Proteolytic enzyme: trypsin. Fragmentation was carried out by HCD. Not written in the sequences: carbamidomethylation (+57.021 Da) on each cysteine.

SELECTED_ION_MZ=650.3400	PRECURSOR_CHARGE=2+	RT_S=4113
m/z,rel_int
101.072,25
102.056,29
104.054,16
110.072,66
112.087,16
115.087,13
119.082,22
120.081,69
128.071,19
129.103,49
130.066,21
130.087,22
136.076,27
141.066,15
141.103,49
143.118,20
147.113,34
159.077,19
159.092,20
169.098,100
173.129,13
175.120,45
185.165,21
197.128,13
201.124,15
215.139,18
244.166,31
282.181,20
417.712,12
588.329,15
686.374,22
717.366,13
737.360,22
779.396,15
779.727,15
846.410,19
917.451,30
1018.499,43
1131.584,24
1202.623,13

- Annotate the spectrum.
  169.098: b(2), 141.103: a(2), 175.120: y(1), 1018.499: y(9), 917.451: y(8), 102.056: Imm-E, 1131.584: y(10), 282.181: b(3), 159.092: Imm-W, 846.410: y(7), 112.087: Imm-R-NH3, 588.329: y(5), 1202.623: y(11), 717.366: y(6)

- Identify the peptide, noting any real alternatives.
  PALTAEEWLGGR, probability 0.99